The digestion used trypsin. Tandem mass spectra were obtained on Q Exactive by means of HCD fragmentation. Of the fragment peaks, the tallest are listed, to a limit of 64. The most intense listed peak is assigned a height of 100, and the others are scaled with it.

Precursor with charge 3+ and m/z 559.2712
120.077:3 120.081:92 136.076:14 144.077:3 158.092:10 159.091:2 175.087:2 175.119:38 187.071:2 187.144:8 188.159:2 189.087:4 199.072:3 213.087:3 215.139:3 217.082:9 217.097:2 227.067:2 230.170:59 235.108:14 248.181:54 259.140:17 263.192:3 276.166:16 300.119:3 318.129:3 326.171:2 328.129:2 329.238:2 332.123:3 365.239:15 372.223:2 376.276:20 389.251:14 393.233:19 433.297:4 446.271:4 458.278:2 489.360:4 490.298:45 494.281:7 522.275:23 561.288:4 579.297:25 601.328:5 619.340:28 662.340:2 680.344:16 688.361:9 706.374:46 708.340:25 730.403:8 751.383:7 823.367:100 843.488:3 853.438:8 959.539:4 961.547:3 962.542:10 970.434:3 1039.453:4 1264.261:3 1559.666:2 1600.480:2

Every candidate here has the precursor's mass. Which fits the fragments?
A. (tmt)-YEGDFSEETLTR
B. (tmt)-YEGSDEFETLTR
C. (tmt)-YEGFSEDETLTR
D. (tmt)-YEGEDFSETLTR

Choose D, (tmt)-YEGEDFSETLTR. b and y ions that find a matching peak: 8 for A, 8 for B, 8 for C and 13 for D.

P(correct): 99%
Marked peaks:
Imm-F	120.081
Imm-Y	136.076
y1-NH3	158.092
y1	175.119
EG internal	187.071
TL-CO internal	187.144
SE-CO internal	189.087
SE-H2O internal	199.072
TL internal	215.139
SE internal	217.082
FS-H2O internal	217.097
cleaved tag	230.170
FS internal	235.108
y2-NH3	259.140
y2	276.166
SET-H2O internal	300.119
SET internal	318.129
a1	365.239
y3-NH3	372.223
y3	389.251
b1	393.233
y4	490.298
a2	494.281
b2	522.275
b3-H2O	561.288
b3	579.297
y5-H2O	601.328
y5	619.340
a4	680.344
y6-H2O	688.361
y6	706.374
b4	708.340
b5	823.367
y7	853.438
b6	970.434
b7-H2O	1039.453